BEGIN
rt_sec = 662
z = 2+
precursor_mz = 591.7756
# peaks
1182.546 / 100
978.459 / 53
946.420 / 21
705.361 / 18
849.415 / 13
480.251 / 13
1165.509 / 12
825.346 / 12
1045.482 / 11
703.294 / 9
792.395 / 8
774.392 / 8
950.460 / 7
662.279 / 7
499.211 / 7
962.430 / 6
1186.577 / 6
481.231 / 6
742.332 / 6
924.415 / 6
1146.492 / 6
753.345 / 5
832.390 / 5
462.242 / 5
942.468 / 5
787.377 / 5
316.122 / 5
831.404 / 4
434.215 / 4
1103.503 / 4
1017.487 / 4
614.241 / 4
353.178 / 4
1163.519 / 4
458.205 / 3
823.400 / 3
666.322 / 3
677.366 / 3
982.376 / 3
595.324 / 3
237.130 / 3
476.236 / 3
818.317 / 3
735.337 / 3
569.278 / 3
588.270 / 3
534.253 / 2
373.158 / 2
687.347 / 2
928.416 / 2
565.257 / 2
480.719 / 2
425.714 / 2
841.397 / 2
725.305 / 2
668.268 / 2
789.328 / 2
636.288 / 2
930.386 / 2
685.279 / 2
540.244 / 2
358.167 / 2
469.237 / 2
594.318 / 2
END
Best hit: HVKDPQSGEW, 99%
Modifications: none
Molecular formula: C52H75N15O17
Calculated monoisotopic mass: 1181.5465 Da
Matched intensity: 69%
Fragment matches:
b2 237.130
y2-H2O 316.122
b6^2+ 353.178
y3-H2O 373.158
b4-H2O 462.242
internal KDPQ 469.237
b4 480.251
b9-H2O^2+ 480.719
b9-NH3^2+ 481.231
internal PQSGE 499.211
a6 677.366
y6-H2O 685.279
b6-H2O 687.347
y6 703.294
b6 705.361
b7-H2O 774.392
b7 792.395
y7 818.317
b8-H2O 831.404
b8-NH3 832.390
b8 849.415
y8-H2O 928.416
y8 946.420
a9 950.460
b9 978.459
y9 1045.482
p 1182.546

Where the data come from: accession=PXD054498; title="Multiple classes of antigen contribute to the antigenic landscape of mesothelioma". The sample was sourced from Homo sapiens. Recorded for this sample: material: pleural effusion cells; clinical group: epithelioid malignant pleural mesothelioma; extract: HLA class I peptides (W6/32 immunoprecipitation). No protease digestion was performed before the peptides were measured. Recorded on Bruker Daltonics timsTOF series.